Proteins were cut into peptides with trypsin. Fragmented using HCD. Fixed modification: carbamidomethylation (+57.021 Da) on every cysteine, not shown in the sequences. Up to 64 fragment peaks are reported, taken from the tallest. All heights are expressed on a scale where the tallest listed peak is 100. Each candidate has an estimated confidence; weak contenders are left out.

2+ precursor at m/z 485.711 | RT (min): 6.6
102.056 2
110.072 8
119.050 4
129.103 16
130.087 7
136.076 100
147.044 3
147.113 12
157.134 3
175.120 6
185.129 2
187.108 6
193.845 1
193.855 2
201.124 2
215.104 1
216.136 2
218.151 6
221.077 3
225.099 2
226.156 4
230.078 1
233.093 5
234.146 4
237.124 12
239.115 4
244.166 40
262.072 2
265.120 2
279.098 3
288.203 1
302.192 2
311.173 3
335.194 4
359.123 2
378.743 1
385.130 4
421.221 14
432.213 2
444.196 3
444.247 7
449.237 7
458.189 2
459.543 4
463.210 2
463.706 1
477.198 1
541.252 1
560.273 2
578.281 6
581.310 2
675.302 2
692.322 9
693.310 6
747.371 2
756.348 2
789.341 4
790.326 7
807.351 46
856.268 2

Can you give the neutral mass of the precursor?
First m/z − 1.00728, then × 2: 969.407 Da.

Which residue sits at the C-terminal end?
Lysine (K).

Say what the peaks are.
- 147.113: y1+ +K
- 234.146: y2+ +S
- 335.194: y3+ +T
- 449.237: y4+ +N
- 578.281: y5+ +E
- 692.322: y6+ +N
- 807.351: y7+ +N[Deamidated]
- 279.098: b2+ +YN[Deamidated]
- 129.103: y1-H2O+
- 130.087: y1-NH3+
- 216.136: y2-H2O+
- 432.213: y4-NH3+
- 560.273: y5-H2O+
- 675.302: y6-NH3+
- 789.341: y7-H2O+
- 790.326: y7-NH3+
- 262.072: b2-NH3+
- 477.198: precursor-NH3++
- 230.078: N[Deamidated]N internal
- 359.123: N[Deamidated]NE internal
- 102.056: immonium E
- 136.076: immonium Y

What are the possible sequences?
YN[Deamidated]NENTSK (confidence 99%)

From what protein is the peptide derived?
Fetuin-B (FETUB, Q9UGM5), residues 178 to 185.

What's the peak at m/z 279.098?
At m/z 279.098 the ion is b2+, which denotes the first 2 residues (YN), charge 1+.

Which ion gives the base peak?
Ion immonium Y is the peak at m/z 136.076: the immonium ion of tyrosine.